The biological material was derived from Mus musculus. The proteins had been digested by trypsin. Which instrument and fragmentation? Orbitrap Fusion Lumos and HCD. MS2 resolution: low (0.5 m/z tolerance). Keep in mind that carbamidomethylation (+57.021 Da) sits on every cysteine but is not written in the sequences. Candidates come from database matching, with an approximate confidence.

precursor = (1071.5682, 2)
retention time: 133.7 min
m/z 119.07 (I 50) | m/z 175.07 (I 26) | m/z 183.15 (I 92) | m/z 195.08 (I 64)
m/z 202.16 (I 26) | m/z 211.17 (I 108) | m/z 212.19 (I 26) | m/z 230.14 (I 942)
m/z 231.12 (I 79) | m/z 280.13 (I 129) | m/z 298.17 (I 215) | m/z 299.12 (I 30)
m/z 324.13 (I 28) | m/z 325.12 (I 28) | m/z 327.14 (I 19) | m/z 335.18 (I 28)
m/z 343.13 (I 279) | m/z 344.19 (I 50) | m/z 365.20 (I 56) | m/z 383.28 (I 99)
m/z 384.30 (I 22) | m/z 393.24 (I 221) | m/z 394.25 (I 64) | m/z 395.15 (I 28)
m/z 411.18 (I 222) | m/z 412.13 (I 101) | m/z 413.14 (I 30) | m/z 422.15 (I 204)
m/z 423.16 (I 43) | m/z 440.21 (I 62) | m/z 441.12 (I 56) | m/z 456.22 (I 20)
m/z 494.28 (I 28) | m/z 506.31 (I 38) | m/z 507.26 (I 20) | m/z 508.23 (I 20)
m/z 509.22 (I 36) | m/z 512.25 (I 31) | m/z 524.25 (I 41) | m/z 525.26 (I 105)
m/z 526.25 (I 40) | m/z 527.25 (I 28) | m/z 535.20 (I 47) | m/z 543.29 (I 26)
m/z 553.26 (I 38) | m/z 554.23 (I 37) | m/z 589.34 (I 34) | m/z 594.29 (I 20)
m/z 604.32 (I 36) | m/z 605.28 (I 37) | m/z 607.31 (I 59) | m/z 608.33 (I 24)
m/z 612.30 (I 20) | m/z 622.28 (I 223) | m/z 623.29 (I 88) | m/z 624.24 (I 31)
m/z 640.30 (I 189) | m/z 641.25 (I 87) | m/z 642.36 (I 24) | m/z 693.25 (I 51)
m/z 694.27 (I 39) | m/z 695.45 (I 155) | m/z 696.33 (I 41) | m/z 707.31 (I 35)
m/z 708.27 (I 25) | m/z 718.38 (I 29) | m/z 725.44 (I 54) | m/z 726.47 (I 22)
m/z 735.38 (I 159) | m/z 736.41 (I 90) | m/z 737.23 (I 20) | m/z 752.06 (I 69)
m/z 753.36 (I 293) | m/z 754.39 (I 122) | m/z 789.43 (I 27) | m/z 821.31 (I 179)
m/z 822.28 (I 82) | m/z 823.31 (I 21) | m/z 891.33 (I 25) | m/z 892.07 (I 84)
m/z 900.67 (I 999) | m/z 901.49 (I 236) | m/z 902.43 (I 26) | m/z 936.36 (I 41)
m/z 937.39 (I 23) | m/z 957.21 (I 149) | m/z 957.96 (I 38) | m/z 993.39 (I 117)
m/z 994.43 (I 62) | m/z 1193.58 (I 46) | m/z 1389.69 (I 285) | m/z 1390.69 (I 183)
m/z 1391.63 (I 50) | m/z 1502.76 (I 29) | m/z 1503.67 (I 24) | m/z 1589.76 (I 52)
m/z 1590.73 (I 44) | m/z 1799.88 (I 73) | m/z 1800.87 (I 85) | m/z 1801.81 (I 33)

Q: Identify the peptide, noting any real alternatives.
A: TQIPLSLPVSLGDQASISCR
Confidence: 0.99
Lower-ranked matches: none

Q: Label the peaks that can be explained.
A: y1 (175.07); y2 (335.18); y6 (693.25); y7 (821.31); y8 (936.36); y9 (993.39); y11 (1193.58); y13 (1389.69); y13(2+) (695.45); y17 (1799.88); y17(2+) (900.67); y18(2+) (957.21); b2 (230.14); b3 (343.13); b4 (440.21); b5 (553.26); b6 (640.30); b7 (753.36); y5-H2O (604.32); y5-NH3 (605.28); b3-H2O (325.12); b7-H2O (735.38); a2 (202.16); a5 (525.26); a6 (612.30); a7 (725.44); y3 or b4-H2O (422.15); y5 or b6-H2O (622.28); b6 13C (641.25); b7 13C (754.39); y7 13C (822.28); y8 13C (937.39); y9 13C (994.43); y13 13C (1390.69); y17 13C (1800.87)

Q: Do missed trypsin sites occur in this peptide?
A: No missed cleavages.

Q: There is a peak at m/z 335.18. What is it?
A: The ion observed at m/z 335.18 is y2. It represents the last 2 residues (CR), charge 1+.

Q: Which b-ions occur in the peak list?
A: b2, b3, b4, b5, b6 and b7.